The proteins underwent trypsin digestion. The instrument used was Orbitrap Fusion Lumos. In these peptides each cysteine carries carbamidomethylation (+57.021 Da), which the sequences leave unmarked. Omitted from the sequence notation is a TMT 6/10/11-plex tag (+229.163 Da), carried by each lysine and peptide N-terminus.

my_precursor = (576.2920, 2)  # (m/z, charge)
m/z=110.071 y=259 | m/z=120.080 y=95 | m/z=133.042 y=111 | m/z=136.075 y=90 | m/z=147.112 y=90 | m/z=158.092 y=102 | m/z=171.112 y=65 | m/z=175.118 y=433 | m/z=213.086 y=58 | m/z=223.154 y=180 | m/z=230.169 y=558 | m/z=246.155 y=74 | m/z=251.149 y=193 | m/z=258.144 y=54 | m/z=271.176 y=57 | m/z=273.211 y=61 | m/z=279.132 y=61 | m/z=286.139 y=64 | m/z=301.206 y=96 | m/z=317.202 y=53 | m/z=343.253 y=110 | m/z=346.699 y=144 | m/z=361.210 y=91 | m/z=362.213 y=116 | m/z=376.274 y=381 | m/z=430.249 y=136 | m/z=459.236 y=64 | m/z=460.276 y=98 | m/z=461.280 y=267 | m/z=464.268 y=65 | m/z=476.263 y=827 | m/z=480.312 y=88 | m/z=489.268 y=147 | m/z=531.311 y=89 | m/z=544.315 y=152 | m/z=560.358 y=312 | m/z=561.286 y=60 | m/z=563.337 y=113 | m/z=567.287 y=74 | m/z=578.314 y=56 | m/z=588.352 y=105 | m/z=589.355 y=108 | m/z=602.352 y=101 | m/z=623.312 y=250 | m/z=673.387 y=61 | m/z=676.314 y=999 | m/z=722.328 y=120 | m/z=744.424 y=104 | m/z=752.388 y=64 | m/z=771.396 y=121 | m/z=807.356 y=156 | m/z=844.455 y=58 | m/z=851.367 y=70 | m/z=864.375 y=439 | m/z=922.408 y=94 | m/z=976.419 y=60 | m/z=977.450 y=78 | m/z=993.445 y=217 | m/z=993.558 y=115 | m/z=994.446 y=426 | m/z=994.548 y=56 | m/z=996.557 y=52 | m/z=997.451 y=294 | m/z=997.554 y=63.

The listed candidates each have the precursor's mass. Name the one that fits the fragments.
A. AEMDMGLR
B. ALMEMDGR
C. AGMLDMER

Option A.

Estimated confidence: 0.99
Peaks accounted for: 158.092 is y1-NH3+ | 175.118 is y1+ | 230.169 is cleaved tag | 271.176 is y2-NH3+ | 273.211 is a1+ | 301.206 is b1+ | 430.249 is b2+ | 459.236 is y4-NH3+ | 476.263 is y4+ | 561.286 is b3+ | 567.287 is p-H2O++ | 676.314 is b4+ | 722.328 is y6+ | 807.356 is b5+ | 851.367 is y7+ | 864.375 is b6+ | 977.450 is b7+